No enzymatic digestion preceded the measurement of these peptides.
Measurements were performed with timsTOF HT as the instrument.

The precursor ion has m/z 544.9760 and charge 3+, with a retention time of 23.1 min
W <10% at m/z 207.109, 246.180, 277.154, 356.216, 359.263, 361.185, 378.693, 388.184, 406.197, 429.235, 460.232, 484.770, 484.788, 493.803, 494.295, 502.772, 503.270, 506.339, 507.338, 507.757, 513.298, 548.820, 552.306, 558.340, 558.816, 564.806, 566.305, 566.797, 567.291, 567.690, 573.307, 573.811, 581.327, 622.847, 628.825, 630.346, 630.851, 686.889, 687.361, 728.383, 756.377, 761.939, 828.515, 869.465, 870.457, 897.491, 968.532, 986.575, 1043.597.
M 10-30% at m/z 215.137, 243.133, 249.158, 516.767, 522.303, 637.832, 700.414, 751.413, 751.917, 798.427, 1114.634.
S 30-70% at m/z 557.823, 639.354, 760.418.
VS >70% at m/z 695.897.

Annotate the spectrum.
  215.137 a2+
  243.133 b2+
  246.180 y2+
  249.158 internal LY-CO
  277.154 internal LY
  356.216 b3+
  359.263 y3+
  388.184 internal ELY-H2O
  406.197 internal ELY
  484.788 y9-H2O++
  506.339 y4+
  513.298 y10-H2O++
  522.303 y10++
  548.820 y11-H2O++
  557.823 y11++
  628.825 b12-H2O++
  630.346 y12-H2O++
  630.851 y12-NH3++
  637.832 b12++
  639.354 y12++
  686.889 y13-H2O++
  695.897 y13++
  700.414 y6+
  751.413 y14-H2O++
  751.917 y14-NH3++
  760.418 y14++
  828.515 y7+
  986.575 y9+
  1043.597 y10+
  1114.634 y11+

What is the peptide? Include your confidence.
IELYAGGTKGHFLVK (confidence 0.99)